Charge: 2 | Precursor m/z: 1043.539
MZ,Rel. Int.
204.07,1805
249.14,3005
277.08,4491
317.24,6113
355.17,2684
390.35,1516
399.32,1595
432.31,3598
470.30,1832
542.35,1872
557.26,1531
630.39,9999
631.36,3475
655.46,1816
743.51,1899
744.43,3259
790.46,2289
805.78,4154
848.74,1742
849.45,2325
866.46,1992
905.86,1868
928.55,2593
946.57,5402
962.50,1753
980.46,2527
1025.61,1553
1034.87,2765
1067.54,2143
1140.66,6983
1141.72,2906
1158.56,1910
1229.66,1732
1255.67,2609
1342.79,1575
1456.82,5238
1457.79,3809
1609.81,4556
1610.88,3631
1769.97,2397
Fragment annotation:
mz,ion
204.07,y2 +GK
317.24,y3 +L
432.31,y4 +N[+0.9840]
630.39,y6 +PT
744.43,y7 +N
1140.66,y11
1255.67,y12 +D
1609.81,y15 +PEK
805.78,y15++
905.86,y17++ +LS
277.08,b2 +YL
390.35,b3 +L
946.57,b8
1158.56,b10 +PD
1229.66,b11 +A
1342.79,b12 +L
1456.82,b13 +N
1769.97,b16 +PTN[+0.9840]
249.14,a2
928.55,y9 or b8-H2O
1025.61,b9-H2O or y10-H2O
1034.87,p-H2O++
631.36,y6 isotope
1141.72,y11 isotope
1457.79,b13 isotope
1610.88,y15 isotope
Peptide: YLLSPEKDPDALNPTN[+0.9840]LGK [confident]
PTMs: deamidation on N16
Elemental formula: C93H148N22O32
Bonds covered: 12 of 18
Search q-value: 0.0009
Neutral mass: 2085.063 Da
Residues whose order the peaks leave open: Y1-L2, P5-K7, P9-D10, P14-T15, G18-K19

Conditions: Sample details: organism: enrichment culture (Acetobacterium wieringae and Comamonas sp.); material: cells; medium: H2/bicarbonate minimal medium; treatment: no isoprene; time: 10 days. Cleaved with trypsin. The peptide ions were fragmented by HCD; the mass spectrometer was Orbitrap Fusion Lumos. Low-resolution MS/MS; allow 0.5 m/z on fragment masses.